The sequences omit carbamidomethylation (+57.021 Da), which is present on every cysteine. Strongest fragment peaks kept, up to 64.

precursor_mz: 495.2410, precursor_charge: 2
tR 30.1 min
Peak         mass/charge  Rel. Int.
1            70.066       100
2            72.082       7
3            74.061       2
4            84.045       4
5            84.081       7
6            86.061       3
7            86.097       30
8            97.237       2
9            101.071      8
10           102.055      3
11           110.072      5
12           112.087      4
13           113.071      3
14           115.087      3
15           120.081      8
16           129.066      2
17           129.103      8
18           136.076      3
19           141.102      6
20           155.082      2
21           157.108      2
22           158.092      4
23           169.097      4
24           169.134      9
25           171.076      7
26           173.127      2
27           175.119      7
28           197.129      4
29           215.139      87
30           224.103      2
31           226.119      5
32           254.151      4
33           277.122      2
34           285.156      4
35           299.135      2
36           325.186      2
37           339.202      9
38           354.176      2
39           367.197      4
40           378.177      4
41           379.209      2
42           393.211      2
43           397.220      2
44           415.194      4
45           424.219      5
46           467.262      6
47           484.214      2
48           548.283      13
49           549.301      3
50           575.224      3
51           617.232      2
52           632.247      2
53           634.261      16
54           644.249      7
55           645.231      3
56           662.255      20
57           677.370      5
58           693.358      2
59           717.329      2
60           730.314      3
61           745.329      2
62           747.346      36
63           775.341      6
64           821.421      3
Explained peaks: 70.066 imm P, 72.082 imm V, 84.045 imm E-H2O, 86.097 imm L/I, 102.055 imm E, 112.087 imm R-NH3, 197.129 y2-H2O, 215.139 y2, 415.194 b3, 575.224 b4, 634.261 a5, 644.249 b5-H2O, 645.231 b5-NH3, 662.255 b5, 747.346 a6, 775.341 b6
Call: REECSIPV
Conf.: 0.95
PTMs: only the fixed ones; Calculated mass: 988.4648 Da; Intensity explained: 64%; Cleavages seen: 4 of 7; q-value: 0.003; Protein: Prothrombin (F2, P18292); Peptide ends: one end was not made by the enzyme; Stretches of unproven order: R1-E3, P7-V8

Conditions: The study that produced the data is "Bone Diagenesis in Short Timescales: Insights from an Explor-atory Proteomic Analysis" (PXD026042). Species sampled: Rattus rattus. Bone decalcified in 10% formic acid; the insoluble pellet was extracted with guanidine hydrochloride, buffer-exchanged, reduced, alkylated, trypsin-digested and C18-desalted; nanoLC-MS/MS on a Q Exactive Plus with a top-10 DDA method. The sample: material: limb bone; extract: acid-insoluble guanidine hydrochloride extract. The sample was digested using trypsin.